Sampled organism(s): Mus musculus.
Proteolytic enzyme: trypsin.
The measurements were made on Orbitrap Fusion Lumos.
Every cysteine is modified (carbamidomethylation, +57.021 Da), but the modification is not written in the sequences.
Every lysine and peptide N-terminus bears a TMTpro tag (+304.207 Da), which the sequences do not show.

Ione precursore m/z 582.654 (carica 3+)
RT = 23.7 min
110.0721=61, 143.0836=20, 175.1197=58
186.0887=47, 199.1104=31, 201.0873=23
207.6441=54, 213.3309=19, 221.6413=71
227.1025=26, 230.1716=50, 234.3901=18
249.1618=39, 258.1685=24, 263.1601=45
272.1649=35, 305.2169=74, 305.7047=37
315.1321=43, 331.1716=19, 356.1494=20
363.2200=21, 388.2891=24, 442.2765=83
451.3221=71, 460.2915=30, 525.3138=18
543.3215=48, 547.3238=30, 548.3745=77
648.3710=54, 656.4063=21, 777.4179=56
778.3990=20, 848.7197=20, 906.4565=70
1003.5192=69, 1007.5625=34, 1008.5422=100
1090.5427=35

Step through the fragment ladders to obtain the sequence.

The precursor sits at m/z 582.654 with charge 3+, so the neutral mass is 1744.940 Da.

y series | from C-terminus | start H2O + H+ (19.018):
y1 175.1197: +156.1019 = R
y(n) 460.2915: +285.1718 = residues left unassigned
y(n) 547.3238: +87.0323 = S
y(n) 648.3710: +101.0472 = T
y(n) 777.4179: +129.0469 = E
y(n) 906.4565: +129.0386 = E
y(n) 1003.5192: +97.0627 = P
y(n) 1090.5427: +87.0235 = S
MH+ - last y ion: 655.40 = residues left unassigned

From the N-terminus, the b series, with one proton (1.007) as its origin:
b1 442.2765: +441.2692 = H with the terminal +304.21
b2 543.3215: +101.0450 = T
b3 656.4063: +113.0848 = L/I

Together the steps give HTLSPEETS<285.1718>R, with each open stretch written as its mass. L = Leu or Ile.

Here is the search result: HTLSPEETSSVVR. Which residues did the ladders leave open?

SVV accounts for the 285.1718 gap (calc. 285.169).
Whole peptide: calculated 1744.928 Da, measured 1744.940.

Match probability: 99%
What each peak is:
* 442.28 = b(1)
* 305.22 = intact tag
* 221.64 = b(1)++
* 906.46 = y(8)
* 1003.52 = y(9)
* 110.07 = immonium H
* 175.12 = y(1)
* 777.42 = y(7)
* 648.37 = y(6)
* 543.32 = b(2)
* 263.16 = b(2)-H2O++
* 272.16 = b(2)++
* 1090.54 = y(10)
* 199.11 = PE-CO internal
* 547.32 = y(5)
* 460.29 = y(4)
* 227.10 = PE internal
* 656.41 = b(3)
* 363.22 = b(4)-H2O++
* 356.15 = PEE internal
* 525.31 = b(2)-H2O